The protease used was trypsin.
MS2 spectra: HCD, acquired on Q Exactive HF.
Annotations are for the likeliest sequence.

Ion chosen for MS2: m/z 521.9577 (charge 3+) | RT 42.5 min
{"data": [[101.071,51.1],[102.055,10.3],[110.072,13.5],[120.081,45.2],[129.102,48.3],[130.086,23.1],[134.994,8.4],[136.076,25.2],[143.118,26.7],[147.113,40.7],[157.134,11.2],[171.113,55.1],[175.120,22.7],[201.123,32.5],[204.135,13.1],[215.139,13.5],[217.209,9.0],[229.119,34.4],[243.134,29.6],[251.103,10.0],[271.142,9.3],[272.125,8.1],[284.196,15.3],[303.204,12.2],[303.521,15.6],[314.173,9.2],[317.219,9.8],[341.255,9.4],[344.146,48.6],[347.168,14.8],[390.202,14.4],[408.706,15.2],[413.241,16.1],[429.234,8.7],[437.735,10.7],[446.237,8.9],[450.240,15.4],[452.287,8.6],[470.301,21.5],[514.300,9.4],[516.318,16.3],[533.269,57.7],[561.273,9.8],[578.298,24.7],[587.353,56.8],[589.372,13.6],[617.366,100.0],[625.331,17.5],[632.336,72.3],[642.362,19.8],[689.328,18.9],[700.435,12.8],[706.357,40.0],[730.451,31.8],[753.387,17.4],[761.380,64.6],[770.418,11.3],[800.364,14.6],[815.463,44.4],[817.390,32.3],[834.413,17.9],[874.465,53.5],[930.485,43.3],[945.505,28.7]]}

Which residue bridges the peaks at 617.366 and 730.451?
Gap 113.085: leucine or isoleucine (L/I), residue mass 113.084.

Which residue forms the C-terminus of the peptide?
Lysine, i.e. K.

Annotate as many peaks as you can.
{"b5": 617.37, "immonium Q": 101.07, "y1-H2O": 129.10, "immonium F": 120.08, "y1": 147.11, "y6": 706.36, "y7-NH3": 817.39, "b6": 730.45, "y5": 578.30, "y1-NH3": 130.09, "b4": 470.30, "y6-CH4SO": 642.36, "y6-NH3": 689.33, "y7": 834.41, "y4": 450.24, "IEF internal": 390.20, "a5": 589.37, "y3": 303.20, "y7-CH4SO": 770.42, "immonium E": 102.06, "y5-NH3": 561.27, "b3": 341.26, "y5-CH4SO": 514.30, "y11 3+": 446.24, "b4-H2O": 452.29}

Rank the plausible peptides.
KVIEFLQQQM[+15.9949]GVK
Reliability: 99%